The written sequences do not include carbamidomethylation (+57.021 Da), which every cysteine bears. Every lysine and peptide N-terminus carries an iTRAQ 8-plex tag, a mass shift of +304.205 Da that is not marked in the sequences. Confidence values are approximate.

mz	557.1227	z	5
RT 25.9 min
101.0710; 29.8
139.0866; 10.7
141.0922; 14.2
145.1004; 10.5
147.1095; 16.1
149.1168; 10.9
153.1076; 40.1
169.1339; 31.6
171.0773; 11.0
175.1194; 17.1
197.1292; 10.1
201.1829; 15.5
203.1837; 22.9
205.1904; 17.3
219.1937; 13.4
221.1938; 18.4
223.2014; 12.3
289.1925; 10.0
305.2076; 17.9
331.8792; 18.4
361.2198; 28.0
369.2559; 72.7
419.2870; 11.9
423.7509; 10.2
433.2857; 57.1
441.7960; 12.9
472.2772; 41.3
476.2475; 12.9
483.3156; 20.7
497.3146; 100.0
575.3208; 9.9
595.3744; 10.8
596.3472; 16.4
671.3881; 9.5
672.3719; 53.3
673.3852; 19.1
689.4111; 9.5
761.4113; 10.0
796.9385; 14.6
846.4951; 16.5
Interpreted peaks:
175.12 → y1
361.22 → y3
476.25 → y4
575.32 → y5
672.37 → y6
596.35 → y8 2+
761.41 → y12 2+
796.94 → y13 2+
369.26 → b1 2+
433.29 → b2 2+
497.31 → b3 2+
595.37 → b5 2+
169.13 → internal-PV-CO
197.13 → internal-PV
101.07 → Q immonium
Hits:
#1 KQQPVAGSADSKPVDVSR (firm)
Modified residues: only the fixed ones; Monoisotopic mass: 2780.5913 Da; Bond coverage: 11 of 17; Neutral mass: 2780.577 Da; Order not shown by the fragments: P4-V5, G7-D10, S11-K12, V16-S17

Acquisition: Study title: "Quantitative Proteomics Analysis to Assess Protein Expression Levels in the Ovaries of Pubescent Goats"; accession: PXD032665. Sample species: Capra hircus. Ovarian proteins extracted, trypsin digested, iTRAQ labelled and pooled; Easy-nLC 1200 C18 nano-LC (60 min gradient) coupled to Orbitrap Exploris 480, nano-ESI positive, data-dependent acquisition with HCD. Recorded for this sample: strain: Anhui white goat; material: ovary; itraq mix: prepubertal and pubertal ovaries. Proteolytic enzyme: trypsin.